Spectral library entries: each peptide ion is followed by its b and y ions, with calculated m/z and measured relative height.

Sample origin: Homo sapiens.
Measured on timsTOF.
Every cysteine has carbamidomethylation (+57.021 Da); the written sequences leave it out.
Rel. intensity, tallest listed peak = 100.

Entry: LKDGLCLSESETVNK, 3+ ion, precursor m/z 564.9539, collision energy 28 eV
ion 414.235: 89 <b4> / ion 444.236: 100 <b8(2+)> / ion 461.272: 83 <y4> / ion 677.346: 62 <y6> / ion 687.349: 55 <b6> / ion 800.433: 39 <b7> / ion 893.421: 63 <y8> / ion 1006.505: 26 <y9>

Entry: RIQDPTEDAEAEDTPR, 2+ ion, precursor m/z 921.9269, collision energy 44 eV
ion 373.219: 72 <y3> / ion 513.278: 16 <b4> / ion 617.289: 87 <y5> / ion 840.421: 77 <b7> / ion 955.448: 100 <b8> / ion 1330.576: 75 <y12>

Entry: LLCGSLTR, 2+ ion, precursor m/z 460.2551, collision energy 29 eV
ion 387.206: 14 <b3> / ion 389.251: 14 <y3> / ion 476.283: 48 <y4> / ion 533.304: 49 <y5> / ion 693.335: 100 <y6> / ion 806.419: 29 <y7>

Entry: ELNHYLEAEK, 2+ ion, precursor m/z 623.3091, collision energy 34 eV
ion 476.235: 31 <y4> / ion 494.236: 53 <b4> / ion 589.319: 51 <y5> / ion 657.299: 50 <b5> / ion 752.383: 51 <y6> / ion 770.383: 33 <b6> / ion 889.441: 56 <y7> / ion 899.426: 49 <b7> / ion 970.463: 100 <b8> / ion 1003.484: 82 <y8>
ion 1099.505: 73 <b9> / ion 1116.568: 24 <y9>

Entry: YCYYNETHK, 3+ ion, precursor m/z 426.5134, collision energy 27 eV
ion 284.172: 69 <y2> / ion 324.101: 59 <b2> / ion 385.219: 84 <y3> / ion 477.719: 74 <y7(2+)> / ion 487.165: 100 <b3> / ion 514.262: 41 <y4> / ion 628.305: 84 <y5> / ion 791.368: 80 <y6> / ion 954.432: 29 <y7>

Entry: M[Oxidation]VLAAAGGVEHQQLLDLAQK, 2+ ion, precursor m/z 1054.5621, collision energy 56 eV
ion 360.195: 99 <b3> / ion 431.232: 100 <b4> / ion 502.269: 77 <b5> / ion 573.307: 28 <b6> / ion 574.320: 64 <y5> / ion 687.404: 47 <y6> / ion 800.488: 59 <y7> / ion 1056.605: 71 <y9> / ion 1535.818: 11 <y14>